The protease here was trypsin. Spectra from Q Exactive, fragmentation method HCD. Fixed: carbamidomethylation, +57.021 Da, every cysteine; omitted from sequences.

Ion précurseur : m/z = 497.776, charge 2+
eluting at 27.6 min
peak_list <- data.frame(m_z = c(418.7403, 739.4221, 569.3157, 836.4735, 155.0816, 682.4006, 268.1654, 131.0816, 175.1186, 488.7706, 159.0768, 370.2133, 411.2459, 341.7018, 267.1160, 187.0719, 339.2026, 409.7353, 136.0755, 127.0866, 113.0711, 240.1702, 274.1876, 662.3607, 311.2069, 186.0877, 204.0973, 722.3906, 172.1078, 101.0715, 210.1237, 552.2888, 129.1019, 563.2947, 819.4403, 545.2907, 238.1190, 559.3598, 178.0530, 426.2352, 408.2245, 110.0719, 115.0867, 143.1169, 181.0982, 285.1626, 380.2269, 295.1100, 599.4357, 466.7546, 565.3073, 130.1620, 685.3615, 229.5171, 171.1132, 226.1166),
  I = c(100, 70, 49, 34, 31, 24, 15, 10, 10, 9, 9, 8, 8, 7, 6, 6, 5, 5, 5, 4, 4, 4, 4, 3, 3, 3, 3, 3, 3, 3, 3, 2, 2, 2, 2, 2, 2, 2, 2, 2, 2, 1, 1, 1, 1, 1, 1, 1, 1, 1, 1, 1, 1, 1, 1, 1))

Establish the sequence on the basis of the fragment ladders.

The precursor at m/z 497.776 with charge 2+ has a neutral mass of 993.537 Da.

With water plus a proton (19.018) as the starting point, the y ladder from the C-terminus reads:
y1 175.1186: +156.1008 = R
y2 274.1876: +99.0690 = V
y3 411.2459: +137.0583 = H
y5 569.3157: +158.0698 = a gap that fits A + S, or G + T (order open)
y6 682.4006: +113.0849 = L/I
y7 739.4221: +57.0215 = G
y8 836.4735: +97.0514 = P
The gap from the last y ion to the whole peptide (MH+) is 158.07, which corresponds to a gap that fits A + S, or G + T (order open)

Reading the b ions from the N-terminus, with a proton (1.007) as the start:
b2 159.0768: +158.0695 = a gap that fits A + S, or G + T (order open)
b(n) 426.2352: +267.1584 = residues left unassigned

From these steps alone: (158.0695 Da)PGL(158.0698 Da)HVR. Read L as L or I.

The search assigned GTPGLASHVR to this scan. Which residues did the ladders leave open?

158.0695 Da is GT, whose residues add up to 158.069.
158.0698 Da is AS, whose residues add up to 158.069.
The whole peptide comes to 993.536 Da, against 993.537 measured.

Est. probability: 0.99
Peak annotations: H immonium (110.07) | internal PG-CO (127.09) | a2 (131.08) | internal GL-CO (143.12) | internal PG (155.08) | b2 (159.08) | internal GL (171.11) | y1 (175.12) | b3-H2O (238.12) | internal PGL (268.17) | y2 (274.19) | y5(2+) (285.16) | internal PGLA (339.20) | y6(2+) (341.70) | y7(2+) (370.21) | b5-H2O (408.22) | y8-H2O(2+) (409.74) | y3 (411.25) | y8(2+) (418.74) | b5 (426.24) | p-H2O(2+) (488.77) | y5-NH3 (552.29) | internal PGLASH (563.29) | y5 (569.32) | y6 (682.40) | y7-NH3 (722.39) | y7 (739.42) | y8-NH3 (819.44) | y8 (836.47)